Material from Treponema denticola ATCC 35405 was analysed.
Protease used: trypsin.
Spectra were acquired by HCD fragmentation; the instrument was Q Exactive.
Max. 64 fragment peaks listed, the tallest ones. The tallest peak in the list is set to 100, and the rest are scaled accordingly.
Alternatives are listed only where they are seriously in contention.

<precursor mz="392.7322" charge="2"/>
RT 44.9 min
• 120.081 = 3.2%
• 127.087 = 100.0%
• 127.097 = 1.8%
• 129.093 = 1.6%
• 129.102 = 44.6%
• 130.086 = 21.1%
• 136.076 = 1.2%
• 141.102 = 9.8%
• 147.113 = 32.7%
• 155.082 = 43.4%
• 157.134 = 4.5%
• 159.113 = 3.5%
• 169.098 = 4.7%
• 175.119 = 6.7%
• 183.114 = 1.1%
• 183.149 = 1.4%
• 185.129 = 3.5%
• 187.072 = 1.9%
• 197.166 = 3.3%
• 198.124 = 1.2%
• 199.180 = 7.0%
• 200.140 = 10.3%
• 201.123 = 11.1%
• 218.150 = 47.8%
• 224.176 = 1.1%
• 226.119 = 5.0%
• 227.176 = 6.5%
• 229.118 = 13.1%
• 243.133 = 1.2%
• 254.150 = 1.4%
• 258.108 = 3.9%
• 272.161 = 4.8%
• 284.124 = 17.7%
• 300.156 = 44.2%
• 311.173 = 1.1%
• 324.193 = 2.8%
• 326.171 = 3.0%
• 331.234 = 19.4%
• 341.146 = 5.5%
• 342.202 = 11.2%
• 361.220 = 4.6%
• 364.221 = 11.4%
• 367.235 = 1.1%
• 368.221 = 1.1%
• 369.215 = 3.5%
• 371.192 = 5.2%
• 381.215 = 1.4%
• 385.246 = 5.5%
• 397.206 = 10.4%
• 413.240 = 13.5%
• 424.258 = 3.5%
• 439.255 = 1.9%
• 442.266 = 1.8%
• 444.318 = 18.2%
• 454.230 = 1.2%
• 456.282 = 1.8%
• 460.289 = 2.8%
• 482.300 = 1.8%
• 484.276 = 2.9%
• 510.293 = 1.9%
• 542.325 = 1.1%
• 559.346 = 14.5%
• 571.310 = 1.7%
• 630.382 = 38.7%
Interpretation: GPADLLAK
Estimated probability: 99%
PTMs: none | Chemical formula: C35H61N9O11 | Calculated mass: 783.4491 Da | Precursor mass error: +1.0 ppm | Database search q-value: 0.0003 | Species: Treponema denticola
Peak labels:
m/z 147.113: y1
m/z 218.150: y2
m/z 331.234: y3
m/z 444.318: y4
m/z 559.346: y5
m/z 630.382: y6
m/z 364.221: y7^2+
m/z 155.082: b2
m/z 226.119: b3
m/z 341.146: b4
m/z 454.230: b5
m/z 129.102: y1-18
m/z 130.086: y1-17
m/z 200.140: y2-18
m/z 201.123: y2-17
m/z 127.087: a2
m/z 198.124: a3
m/z 141.102: int PA-28
m/z 157.134: int LA-28
m/z 169.098: int PA
m/z 185.129: int LA
m/z 187.072: int AD
m/z 199.180: int LL-28
m/z 227.176: int LL
m/z 229.118: int DL
m/z 284.124: int PAD
m/z 300.156: int ADL
m/z 342.202: int DLL
m/z 397.206: int PADL
m/z 413.240: int ADLL
m/z 510.293: int PADLL